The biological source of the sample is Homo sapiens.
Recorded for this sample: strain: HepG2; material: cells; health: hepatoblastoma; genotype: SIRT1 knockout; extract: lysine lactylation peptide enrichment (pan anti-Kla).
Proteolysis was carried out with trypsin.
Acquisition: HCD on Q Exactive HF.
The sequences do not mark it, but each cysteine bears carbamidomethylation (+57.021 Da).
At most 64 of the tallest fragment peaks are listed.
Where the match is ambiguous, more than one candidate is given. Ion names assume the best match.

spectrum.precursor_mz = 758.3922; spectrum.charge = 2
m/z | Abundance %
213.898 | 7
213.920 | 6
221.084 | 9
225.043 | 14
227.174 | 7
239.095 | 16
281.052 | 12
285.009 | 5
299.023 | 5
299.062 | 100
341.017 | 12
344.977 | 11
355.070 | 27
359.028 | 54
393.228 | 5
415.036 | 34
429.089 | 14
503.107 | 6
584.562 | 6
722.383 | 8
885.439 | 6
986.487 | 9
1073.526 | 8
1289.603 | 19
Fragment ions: 227.174 is b2 | 393.228 is y3 | 722.383 is y5 | 885.439 is y6 | 986.487 is y7 | 1073.526 is y8 | 1289.603 is y10
Proposed peptide: LLDTSTYK[+72.0211]EAFR (likely, 75%)
Observed mass: 1514.770 Da